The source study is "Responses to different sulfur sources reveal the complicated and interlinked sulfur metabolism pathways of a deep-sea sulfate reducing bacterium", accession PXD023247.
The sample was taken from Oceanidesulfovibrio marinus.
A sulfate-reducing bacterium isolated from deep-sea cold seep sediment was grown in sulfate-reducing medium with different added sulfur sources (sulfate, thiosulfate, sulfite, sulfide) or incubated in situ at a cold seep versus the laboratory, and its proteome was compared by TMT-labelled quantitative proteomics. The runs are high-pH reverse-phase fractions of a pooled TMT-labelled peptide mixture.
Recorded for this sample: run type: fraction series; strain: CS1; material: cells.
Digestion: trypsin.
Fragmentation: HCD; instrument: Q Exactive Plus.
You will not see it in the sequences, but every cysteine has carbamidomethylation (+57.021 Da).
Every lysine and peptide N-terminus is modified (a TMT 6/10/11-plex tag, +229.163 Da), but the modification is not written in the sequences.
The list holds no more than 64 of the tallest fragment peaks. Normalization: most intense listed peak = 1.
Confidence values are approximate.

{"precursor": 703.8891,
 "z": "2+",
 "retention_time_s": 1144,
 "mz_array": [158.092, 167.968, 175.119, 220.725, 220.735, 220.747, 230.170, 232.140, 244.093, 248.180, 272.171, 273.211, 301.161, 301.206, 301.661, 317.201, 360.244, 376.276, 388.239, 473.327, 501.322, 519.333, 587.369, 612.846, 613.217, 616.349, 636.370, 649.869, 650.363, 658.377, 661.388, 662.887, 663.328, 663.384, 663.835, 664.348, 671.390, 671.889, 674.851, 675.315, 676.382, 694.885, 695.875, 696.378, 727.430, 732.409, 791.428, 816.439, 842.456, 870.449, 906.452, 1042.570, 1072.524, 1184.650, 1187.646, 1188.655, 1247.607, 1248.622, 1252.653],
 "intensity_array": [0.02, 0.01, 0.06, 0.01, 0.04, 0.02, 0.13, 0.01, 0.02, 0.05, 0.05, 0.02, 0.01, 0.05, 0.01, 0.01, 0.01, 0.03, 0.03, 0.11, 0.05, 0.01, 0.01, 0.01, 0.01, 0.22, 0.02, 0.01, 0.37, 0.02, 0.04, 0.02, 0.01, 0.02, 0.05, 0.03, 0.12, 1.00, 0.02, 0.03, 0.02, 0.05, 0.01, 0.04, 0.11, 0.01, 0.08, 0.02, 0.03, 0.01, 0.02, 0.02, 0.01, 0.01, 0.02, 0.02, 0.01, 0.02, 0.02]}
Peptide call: ASLN[Deamidated]GM[Oxidation]NPK, 99%
Modified residues: deamidation on N4 and oxidation on M6
Molecular formula: C54[13C]8H105N13[15N]2O19S
Calculated monoisotopic mass: 1405.7641 Da
Precursor error: -0.3 ppm
Intensity explained: 60%
Bonds covered: 7 of 8
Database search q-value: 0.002
Assigned peaks:
ion	m/z
whole tag	230.170
a1	273.211
b1	301.206
a2	360.244
y1	376.276
b2	388.239
y2	473.327
b3	501.322
y3	587.369
b4	616.349
p-64^2	671.889
p-18^2	694.885
y5-64	727.430
y5	791.428
y6-64	842.456
b7-64	870.449
y6	906.452
y8-64	1042.570